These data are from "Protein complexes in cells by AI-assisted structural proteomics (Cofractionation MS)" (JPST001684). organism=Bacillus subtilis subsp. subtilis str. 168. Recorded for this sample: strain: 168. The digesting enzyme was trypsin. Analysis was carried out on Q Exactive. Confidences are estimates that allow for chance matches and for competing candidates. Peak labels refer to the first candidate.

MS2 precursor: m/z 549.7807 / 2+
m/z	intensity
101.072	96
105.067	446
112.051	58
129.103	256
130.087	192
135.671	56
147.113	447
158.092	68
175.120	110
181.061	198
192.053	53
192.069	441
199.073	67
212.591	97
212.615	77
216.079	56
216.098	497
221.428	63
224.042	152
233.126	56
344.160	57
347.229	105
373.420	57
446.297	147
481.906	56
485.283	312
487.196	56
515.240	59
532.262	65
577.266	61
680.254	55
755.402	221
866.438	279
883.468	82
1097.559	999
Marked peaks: [(147.113, "y1"), (347.229, "y3"), (446.297, "y4"), (755.402, "y7"), (883.468, "y8"), (216.098, "b2"), (344.160, "b3"), (129.103, "y1-H2O"), (130.087, "y1-NH3"), (866.438, "y8-NH3"), (199.073, "b2-NH3"), (101.072, "Q immonium")]
Suggested sequence: SQQGHDVSLK
Assignment confidence: very strong
PTMs: none
Chemical formula: C45H75N15O17
Monoisotopic mass: 1097.5465 Da
Matched intensity: 40%
Bond coverage: 5 of 9
Organism: Bacillus subtilis
Measured neutral mass: 1097.547 Da